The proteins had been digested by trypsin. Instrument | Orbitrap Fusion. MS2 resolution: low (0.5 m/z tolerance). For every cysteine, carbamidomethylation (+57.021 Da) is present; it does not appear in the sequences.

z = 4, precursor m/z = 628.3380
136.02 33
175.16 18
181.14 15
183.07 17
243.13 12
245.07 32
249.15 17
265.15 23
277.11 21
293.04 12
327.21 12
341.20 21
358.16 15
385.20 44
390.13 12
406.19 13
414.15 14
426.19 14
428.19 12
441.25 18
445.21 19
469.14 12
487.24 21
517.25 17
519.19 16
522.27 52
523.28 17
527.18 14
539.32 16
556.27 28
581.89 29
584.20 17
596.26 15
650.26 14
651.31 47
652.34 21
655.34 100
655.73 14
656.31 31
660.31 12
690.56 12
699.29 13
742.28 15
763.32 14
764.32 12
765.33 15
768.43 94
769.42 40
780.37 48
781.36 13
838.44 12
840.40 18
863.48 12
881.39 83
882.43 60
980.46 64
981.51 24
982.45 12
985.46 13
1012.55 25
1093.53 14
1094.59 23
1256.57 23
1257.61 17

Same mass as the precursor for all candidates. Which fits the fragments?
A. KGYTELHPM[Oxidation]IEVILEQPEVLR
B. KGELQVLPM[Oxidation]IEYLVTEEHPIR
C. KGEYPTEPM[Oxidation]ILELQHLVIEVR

KGELQVLPM[Oxidation]IEYLVTEEHPIR, candidate B. For the b and y ions, the match counts are 4 for A, 17 for B and 2 for C.

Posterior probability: 0.99
Labelled peaks: 175.16 is y1, 385.20 is y3, 522.27 is y4, 651.31 is y5, 780.37 is y6, 881.39 is y7, 441.25 is y7++, 980.46 is y8, 1093.53 is y9, 1256.57 is y10, 581.89 is y14+++, 428.19 is b4, 556.27 is b5, 655.34 is b6, 768.43 is b7, 1012.55 is b9, 763.32 is y6-NH3, 136.02 is immonium Y, 523.28 is y4 isotope, 652.34 is y5 isotope, 769.42 is b7 isotope, 781.36 is y6 isotope, 882.43 is y7 isotope, 981.51 is y8 isotope, 1257.61 is y10 isotope